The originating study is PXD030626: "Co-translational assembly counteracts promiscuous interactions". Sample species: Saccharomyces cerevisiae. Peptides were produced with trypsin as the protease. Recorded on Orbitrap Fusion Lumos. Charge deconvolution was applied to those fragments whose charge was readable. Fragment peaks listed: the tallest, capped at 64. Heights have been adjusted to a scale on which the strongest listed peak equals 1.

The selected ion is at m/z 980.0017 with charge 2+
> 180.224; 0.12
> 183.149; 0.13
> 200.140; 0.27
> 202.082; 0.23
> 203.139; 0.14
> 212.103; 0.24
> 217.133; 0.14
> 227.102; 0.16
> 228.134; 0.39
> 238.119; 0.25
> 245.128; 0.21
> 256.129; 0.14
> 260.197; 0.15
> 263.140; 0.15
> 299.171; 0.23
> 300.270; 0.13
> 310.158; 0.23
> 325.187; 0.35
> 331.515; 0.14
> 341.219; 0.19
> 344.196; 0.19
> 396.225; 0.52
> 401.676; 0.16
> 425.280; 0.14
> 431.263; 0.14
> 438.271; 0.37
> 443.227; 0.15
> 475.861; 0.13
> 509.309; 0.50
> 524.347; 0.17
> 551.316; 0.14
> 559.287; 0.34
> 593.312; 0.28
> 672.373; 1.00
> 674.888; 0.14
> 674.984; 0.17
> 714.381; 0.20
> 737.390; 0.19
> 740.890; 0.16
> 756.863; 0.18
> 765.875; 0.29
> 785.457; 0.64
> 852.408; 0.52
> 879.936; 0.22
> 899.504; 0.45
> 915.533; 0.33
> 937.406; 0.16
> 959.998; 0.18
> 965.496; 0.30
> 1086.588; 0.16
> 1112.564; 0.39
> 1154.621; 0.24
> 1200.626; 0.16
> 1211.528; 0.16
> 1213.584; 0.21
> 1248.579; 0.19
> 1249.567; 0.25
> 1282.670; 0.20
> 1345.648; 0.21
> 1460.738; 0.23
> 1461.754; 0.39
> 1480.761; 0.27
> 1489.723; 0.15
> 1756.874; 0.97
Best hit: IPNLAYINWNDQSNLAL - high
Molecular formula: C89H135N23O27; Mass error: -0.5 ppm; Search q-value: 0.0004; Protein's organism: Saccharomyces cerevisiae; Residues whose order the peaks leave open: I1-N3, W9-L15, A16-L17
Peak identities: y2 (203.14) | b3 (325.19) | b4 (438.27) | b5 (509.31) | b6 (672.37) | b7 (785.46) | b8 (899.50) | b15 (1756.87) | a2 (183.15) | int. NLA (299.17) | int. PNLA (396.23) | int. QSNL (443.23) | int. PNLAY (559.29)